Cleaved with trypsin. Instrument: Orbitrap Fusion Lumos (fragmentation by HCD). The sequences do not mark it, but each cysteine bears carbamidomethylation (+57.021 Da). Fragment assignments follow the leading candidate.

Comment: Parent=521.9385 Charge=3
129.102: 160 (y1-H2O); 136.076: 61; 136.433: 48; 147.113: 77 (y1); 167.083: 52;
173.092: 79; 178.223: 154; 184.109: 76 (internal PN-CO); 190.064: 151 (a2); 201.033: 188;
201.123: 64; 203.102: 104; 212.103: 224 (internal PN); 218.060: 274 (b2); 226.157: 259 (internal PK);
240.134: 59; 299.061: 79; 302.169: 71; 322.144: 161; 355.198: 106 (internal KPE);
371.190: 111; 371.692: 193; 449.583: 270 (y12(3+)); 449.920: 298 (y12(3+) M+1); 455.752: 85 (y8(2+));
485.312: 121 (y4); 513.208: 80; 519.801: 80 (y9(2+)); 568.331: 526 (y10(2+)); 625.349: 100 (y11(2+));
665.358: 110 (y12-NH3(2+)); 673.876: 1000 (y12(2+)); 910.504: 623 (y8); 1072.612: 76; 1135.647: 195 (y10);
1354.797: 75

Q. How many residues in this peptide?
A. Residue count: 14.

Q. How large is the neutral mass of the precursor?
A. By the relation M = (m/z − 1.00728) × 3, M is 1562.794 Da.

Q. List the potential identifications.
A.
1. GCPNPKPEQAPLQK [99%]